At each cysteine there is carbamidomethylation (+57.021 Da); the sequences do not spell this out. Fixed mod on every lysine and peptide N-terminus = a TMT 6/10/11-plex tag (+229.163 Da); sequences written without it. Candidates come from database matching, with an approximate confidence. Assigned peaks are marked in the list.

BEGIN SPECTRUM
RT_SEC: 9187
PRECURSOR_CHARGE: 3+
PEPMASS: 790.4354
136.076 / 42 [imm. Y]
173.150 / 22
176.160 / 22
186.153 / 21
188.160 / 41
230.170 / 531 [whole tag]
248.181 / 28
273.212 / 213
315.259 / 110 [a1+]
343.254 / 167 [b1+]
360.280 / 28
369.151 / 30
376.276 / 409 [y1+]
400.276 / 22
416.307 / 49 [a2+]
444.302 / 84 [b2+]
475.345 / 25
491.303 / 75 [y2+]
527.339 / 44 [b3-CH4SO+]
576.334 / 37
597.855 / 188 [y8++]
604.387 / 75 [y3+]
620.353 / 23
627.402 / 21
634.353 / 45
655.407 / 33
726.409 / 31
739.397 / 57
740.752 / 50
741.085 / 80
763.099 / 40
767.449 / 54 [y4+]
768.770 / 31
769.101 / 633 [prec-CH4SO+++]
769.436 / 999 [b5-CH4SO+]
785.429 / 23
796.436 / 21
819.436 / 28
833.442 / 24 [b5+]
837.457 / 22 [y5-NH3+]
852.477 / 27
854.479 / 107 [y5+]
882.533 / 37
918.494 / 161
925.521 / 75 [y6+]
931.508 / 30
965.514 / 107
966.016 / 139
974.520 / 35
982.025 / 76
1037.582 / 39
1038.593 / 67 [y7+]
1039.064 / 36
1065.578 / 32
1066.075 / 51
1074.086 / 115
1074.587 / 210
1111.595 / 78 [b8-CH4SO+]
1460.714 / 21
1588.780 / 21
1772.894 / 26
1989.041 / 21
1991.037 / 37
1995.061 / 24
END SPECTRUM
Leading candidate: LTM(+15.99)QNLNDRLASYLDK (confidence 60%) / ITM(+15.99)QNLNDRLASYLDK (confidence 35%)
These differ only by I and L, which have the same mass.
Neutral mass: 2368.284 Da

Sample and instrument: The sample was sourced from Homo sapiens. Recorded for this sample: material: lung tissue; clinical group: never-smoker lung adenocarcinoma without EGFR or ALK alteration; extract: tryptic peptides, high-pH reversed-phase fraction, global proteome; fraction: 8. Proteins were proteolysed with trypsin. MS2 spectra: HCD, acquired on Q Exactive.